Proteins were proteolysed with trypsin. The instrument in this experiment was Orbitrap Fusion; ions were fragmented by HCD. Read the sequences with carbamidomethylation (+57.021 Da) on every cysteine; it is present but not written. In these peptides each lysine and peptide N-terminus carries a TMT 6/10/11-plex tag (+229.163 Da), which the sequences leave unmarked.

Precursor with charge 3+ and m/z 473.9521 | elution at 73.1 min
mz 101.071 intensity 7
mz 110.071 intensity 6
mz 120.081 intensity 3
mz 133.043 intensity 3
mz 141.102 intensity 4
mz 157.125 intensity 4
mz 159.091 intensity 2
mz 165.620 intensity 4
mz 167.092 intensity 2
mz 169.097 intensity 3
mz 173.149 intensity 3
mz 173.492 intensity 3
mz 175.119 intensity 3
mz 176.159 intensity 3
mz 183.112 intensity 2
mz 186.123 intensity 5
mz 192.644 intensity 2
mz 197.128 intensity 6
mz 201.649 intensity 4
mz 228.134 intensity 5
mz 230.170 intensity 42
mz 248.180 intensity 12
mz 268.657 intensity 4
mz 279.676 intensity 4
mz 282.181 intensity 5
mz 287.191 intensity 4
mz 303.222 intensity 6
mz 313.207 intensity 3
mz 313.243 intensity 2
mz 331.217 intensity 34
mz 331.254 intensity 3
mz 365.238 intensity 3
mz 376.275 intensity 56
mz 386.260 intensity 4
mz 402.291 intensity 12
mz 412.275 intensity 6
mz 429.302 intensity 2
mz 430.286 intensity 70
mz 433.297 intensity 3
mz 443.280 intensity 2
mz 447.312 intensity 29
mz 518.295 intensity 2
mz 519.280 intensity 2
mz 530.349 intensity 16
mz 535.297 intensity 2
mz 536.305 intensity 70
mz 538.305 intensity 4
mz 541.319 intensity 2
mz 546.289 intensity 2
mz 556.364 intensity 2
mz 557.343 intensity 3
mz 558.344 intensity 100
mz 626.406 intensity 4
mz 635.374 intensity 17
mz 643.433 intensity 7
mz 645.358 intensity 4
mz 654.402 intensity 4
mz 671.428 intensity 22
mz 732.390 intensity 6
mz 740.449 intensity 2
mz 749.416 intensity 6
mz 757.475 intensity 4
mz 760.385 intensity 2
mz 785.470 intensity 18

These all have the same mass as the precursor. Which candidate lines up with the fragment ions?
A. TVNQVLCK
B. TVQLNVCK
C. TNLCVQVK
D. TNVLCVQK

TVQLNVCK, option B.

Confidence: confident, 99%
Ions assigned:
m/z 101.071: imm Q
m/z 133.043: imm C(cam)
m/z 228.134: int VQ
m/z 230.170: tag ion
m/z 268.657: y2(2+)
m/z 303.222: a1
m/z 331.217: b1
m/z 376.275: y1
m/z 402.291: a2
m/z 412.275: b2-H2O
m/z 430.286: b2
m/z 518.295: y2-H2O
m/z 519.280: y2-NH3
m/z 530.349: a3
m/z 536.305: y2
m/z 541.319: b3-NH3
m/z 558.344: b3
m/z 635.374: y3
m/z 643.433: a4
m/z 654.402: b4-NH3
m/z 671.428: b4
m/z 732.390: y4-NH3
m/z 749.416: y4
m/z 757.475: a5
m/z 785.470: b5